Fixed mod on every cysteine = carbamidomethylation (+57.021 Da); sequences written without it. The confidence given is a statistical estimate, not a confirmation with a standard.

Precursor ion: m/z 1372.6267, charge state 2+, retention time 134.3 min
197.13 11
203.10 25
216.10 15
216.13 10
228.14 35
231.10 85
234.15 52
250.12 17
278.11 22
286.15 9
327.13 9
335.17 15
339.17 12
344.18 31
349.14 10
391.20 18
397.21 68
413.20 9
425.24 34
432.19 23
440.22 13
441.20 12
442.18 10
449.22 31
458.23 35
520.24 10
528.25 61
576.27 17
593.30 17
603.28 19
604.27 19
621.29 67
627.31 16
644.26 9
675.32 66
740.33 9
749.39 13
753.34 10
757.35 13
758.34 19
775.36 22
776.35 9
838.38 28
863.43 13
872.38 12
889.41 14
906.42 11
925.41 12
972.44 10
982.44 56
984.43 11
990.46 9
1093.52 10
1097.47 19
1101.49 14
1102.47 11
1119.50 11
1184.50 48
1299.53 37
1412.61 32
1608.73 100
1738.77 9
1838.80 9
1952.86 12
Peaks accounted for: no assignments
Plausible peptides: no peptide assigned

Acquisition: The digesting enzyme was trypsin. Instrument and fragmentation method: Q Exactive HF, HCD.